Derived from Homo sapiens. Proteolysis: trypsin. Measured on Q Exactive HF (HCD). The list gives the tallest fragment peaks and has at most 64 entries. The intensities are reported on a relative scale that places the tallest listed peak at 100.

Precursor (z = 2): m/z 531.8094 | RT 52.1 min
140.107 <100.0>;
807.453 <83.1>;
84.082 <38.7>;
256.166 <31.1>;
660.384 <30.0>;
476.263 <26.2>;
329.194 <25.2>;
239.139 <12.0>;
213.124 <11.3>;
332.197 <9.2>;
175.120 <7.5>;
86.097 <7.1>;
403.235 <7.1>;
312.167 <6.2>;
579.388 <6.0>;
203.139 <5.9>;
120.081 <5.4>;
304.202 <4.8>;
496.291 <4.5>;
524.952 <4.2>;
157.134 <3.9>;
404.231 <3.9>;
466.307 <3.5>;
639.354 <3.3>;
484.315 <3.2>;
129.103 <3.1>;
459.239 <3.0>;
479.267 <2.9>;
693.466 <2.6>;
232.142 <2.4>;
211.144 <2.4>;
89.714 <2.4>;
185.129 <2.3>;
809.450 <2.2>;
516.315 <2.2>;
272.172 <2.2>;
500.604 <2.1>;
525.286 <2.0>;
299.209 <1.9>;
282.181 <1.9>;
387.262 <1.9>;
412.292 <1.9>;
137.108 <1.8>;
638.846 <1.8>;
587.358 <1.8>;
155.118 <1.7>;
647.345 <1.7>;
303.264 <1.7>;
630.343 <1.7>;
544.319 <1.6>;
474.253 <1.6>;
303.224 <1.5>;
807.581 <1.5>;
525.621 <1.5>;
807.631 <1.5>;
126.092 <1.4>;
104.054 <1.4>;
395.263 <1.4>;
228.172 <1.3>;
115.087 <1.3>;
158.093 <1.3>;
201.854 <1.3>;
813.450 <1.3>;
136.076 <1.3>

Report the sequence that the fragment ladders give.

Precursor m/z 531.8094 at 2+ works out to 1061.604 Da neutral mass.

y fragments, read from the C-terminus, starting with one water and one proton (19.018):
y1 175.120: +156.102 = R
y2 232.142: +57.022 = G
y3 329.194: +97.052 = P
y4 476.263: +147.069 = F
y? 660.384: +184.121 = possibly A + L/I (order not shown)
y? 807.453: +147.069 = F
MH+ minus the last y ion: 255.16 = possibly R + V (order not shown)

b-ion ladder, read starting at the N-terminus, from a single proton (1.007):
b2 256.166: +255.159 = possibly R + V (order not shown)
b3 403.235: +147.069 = F
b? 587.358: +184.123 = possibly A + L/I (order not shown)

Reading, N- to C-terminus: (255.159 Da)F(184.123 Da)FPGR (unresolved stretches are given as masses).

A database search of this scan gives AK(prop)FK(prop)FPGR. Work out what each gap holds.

- AK(prop): calculated 255.158, observed 255.159
- K(prop): calculated 184.121, observed 184.123
The whole peptide comes to 1061.602 Da, against 1061.604 measured.

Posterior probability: 90%
Fragment matches: immonium F 120.081 | y1-NH3 158.093 | y1 175.120 | a2 228.172 | y2 232.142 | b2-NH3 239.139 | b2 256.166 | internal K(prop)F-CO 304.202 | y3-NH3 312.167 | y3 329.194 | internal K(prop)F 332.197 | b3 403.235 | y6 2+ 404.231 | y4-NH3 459.239 | y4 476.263 | internal FK(prop)F 479.267 | y7 2+ 496.291 | b4 587.358 | y5 660.384 | y6 807.453